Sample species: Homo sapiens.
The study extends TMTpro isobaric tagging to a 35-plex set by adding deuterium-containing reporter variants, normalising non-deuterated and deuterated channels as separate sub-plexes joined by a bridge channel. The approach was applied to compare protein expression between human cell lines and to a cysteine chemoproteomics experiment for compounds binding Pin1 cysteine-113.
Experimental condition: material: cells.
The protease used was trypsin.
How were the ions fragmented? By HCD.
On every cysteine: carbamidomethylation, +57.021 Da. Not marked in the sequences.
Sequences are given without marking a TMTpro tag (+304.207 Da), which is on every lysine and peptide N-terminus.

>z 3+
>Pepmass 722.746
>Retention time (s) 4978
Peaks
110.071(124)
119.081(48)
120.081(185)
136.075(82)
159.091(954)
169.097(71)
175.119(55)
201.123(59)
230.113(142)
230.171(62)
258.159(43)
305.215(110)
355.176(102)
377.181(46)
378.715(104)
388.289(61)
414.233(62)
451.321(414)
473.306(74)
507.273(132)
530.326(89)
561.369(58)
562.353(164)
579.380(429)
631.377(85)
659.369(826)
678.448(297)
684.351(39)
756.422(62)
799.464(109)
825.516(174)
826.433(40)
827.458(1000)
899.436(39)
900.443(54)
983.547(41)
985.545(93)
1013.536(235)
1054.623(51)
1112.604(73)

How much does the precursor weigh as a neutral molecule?
Result 2165.216 Da; calc: (m/z − 1.00728) × 3.

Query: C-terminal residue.
Lysine, i.e. K.

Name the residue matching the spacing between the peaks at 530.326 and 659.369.
Peak-to-peak difference 129.043; matches glutamate (E), residue mass 129.043.

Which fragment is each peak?
451.321	y1+
579.380	y2+
678.448	y3+
825.516	y4+
1054.623	y6+
473.306	b2+
530.326	b3+
659.369	b4+
756.422	b5+
827.458	b6+
1013.536	b7+
1112.604	b8+
561.369	y2-H2O+
562.353	y2-NH3+
631.377	a4+
799.464	a6+
985.545	a7+
169.097	internal PA
201.123	internal VT
230.113	internal TQ
355.176	internal PAW
377.181	internal TQF
120.081	imm F
159.091	imm W
305.215	intact tag

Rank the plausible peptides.
PAGEPAWVTQFVQK
Confidence: very high

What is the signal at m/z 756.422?
The peak at m/z 756.422 belongs to b5+, i.e. the first 5 residues (PAGEP), charge 1+.

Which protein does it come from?
ATP-dependent DNA helicase DDX11 (DDX11, Q96FC9), residues 107 to 120; it is shared, with other genes numbering 2.

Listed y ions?
y1, y2, y3, y4 and y6.